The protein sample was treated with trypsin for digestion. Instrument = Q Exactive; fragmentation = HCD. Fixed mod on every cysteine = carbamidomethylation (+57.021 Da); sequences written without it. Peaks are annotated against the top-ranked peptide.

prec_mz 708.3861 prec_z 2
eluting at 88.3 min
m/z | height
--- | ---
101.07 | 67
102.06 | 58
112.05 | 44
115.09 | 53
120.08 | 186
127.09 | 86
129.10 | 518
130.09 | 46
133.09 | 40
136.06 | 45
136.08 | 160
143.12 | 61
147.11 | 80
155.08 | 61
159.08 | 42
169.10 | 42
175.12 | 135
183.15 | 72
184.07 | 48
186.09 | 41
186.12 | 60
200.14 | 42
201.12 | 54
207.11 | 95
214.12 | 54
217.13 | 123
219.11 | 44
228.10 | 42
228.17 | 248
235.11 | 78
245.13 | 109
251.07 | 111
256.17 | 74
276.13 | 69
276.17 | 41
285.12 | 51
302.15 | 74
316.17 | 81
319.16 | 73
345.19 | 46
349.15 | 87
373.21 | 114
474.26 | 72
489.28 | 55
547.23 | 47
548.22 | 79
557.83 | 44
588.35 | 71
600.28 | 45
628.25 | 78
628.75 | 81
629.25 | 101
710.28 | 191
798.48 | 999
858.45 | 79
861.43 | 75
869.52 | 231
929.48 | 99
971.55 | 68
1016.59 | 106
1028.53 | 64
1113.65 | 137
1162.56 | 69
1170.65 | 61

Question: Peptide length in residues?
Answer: It contains 14 residues.

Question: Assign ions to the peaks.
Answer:
175.12,y1
276.17,y2
489.28,y4
588.35,y5
798.48,y7
869.52,y8
1016.59,y9
1113.65,y10
1170.65,y11
228.10,b3-18
285.12,b4-18
600.28,b7-18
302.15,internal-GPF
316.17,internal-PFA
120.08,imm F

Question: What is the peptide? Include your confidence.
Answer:
* GSTGPFAPIVNVTR - 99%

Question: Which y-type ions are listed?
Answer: y1, y2, y4, y5, y7, y8, y9, y10 and y11.